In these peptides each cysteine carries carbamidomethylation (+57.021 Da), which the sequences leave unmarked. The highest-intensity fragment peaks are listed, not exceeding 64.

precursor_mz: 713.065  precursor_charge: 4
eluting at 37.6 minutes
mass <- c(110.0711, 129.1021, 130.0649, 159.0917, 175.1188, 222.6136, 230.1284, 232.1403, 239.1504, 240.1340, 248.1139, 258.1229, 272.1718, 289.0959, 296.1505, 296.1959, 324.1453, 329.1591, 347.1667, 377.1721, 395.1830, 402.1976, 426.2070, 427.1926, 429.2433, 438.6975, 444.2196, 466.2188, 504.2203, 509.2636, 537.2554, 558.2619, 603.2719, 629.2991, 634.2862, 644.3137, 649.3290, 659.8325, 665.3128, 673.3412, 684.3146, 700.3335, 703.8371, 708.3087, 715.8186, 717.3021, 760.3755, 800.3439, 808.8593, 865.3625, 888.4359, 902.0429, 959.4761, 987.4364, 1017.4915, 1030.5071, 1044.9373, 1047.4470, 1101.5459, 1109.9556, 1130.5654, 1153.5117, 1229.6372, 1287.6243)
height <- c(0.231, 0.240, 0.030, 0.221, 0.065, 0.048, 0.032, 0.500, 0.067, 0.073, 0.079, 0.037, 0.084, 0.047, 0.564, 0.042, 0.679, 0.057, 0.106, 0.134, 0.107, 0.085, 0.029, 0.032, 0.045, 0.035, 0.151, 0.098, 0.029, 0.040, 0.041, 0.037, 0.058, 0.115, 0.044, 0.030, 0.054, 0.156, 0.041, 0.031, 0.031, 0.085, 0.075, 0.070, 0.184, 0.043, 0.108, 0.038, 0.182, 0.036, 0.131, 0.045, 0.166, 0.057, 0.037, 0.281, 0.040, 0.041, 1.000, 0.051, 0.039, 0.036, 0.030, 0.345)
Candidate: KQCSKEDGGGWWYNRCHAANPN(deam)GR
Probability correct: 99%
Mods: deamidation on N22 | Molecular formula: C119H173N41O38S2 | Share of listed intensity explained: 32% | From protein: Fibrinogen beta chain (FGB, P02675) | Protein's organism: Homo sapiens | Precursor neutral mass: 2848.231 Da | Order not shown by the fragments: K1-S4, K5-E6, N14-H17
Fragment annotation: 110.07 -> imm(H); 159.09 -> imm(W); 175.12 -> y1; 222.61 -> y4 2+; 232.14 -> y2; 239.15 -> b2-H2O; 240.13 -> b2-NH3; 347.17 -> y3; 426.21 -> y4-H2O; 427.19 -> y4-NH3; 438.70 -> b7 2+; 444.22 -> y4; 504.22 -> b4; 558.26 -> y5; 629.30 -> y6; 634.29 -> y11 2+; 700.33 -> y7; 715.82 -> y12 2+; 717.30 -> b17 3+; 800.34 -> y13-NH3 2+; 808.86 -> y13 2+; 987.44 -> y17 2+; 1044.94 -> y18 2+; 1047.45 -> b10

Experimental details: This one is from Homo sapiens. Experimental condition: clinical group: histologically normal; time: adult; material: gallbladder; extract: basic reversed-phase peptide fractionation; method: basic reversed-phase fractionation, LTQ Orbitrap Elite; fraction: 07. Digestion protease: trypsin. Fragmented using HCD.